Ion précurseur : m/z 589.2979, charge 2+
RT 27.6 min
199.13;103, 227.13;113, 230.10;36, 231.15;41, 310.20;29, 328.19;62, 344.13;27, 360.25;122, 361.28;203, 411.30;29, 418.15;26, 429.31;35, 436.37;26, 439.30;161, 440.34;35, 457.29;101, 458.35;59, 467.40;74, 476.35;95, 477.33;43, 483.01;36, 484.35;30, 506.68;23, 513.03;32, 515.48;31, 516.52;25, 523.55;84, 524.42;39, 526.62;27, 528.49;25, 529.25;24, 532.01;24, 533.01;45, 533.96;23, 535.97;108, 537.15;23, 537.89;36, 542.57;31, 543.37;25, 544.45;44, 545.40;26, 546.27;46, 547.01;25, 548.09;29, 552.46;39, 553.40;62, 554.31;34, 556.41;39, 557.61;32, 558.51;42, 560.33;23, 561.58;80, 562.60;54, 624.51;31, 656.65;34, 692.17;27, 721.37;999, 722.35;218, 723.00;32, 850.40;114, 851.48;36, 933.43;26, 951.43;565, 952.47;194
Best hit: IITEPTSTC(+57.02)R (secure, 99%)
Modifications: carbamidomethylation on C9
Molecular formula: C48H84N14O18S
Share of listed intensity explained: 62%
Bonds covered: 3 of 9
Protein: Trafficking protein particle complex II-specific subunit 120 (TRS120, Q04183)
Position in protein: 1192-1201
Protein's organism: Saccharomyces cerevisiae
Residues the ladder does not order: P5-R10
Explained peaks: y6 (721.37), y8 (951.43), y6 isotope (722.35), y6(2+) (361.28), y8 isotope (952.47), b4-18 (439.30), y7 (850.40), b2 (227.13), a2 (199.13), b4 (457.29), y8(2+) (476.35), b3 (328.19), y7 isotope (851.48), b4-18 isotope (440.34), a4 (429.31), b3-18 (310.20), y8-18 (933.43)

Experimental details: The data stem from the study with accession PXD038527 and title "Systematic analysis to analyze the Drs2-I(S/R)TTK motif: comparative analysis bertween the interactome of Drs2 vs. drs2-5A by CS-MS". The origin of the sample is Saccharomyces cerevisiae. The sample: material: cells; treatment: DSSO crosslinking 2.5 mM; extract: GFP-Trap pull-down. Protease: trypsin. Run on LTQ Orbitrap Velos, fragmented with CID. Fragment tolerance: 0.5 m/z.